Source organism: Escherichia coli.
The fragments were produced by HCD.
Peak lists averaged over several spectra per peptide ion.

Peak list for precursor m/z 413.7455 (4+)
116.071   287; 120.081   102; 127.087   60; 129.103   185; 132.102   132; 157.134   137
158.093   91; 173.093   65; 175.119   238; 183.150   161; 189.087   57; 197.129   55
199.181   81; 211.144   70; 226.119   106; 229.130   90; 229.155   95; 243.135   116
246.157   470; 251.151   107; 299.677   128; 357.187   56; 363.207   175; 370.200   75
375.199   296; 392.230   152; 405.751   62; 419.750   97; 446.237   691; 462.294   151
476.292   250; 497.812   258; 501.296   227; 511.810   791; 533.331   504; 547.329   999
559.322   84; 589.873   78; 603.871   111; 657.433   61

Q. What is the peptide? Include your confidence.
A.
1. SVRRPEIIAAIAEAR: 99%

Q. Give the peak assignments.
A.
158.093 → y1-NH3
175.119 → y1
229.130 → y2-NH3
243.135 → internal EI
246.157 → y2
357.187 → y3-H2O
363.207 → b6++
375.199 → y3
419.750 → b7++
446.237 → y4
476.292 → b8++
511.810 → b9++
547.329 → b10++
559.322 → y5
603.871 → b11++

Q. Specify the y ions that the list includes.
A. y1, y2, y3, y4 and y5.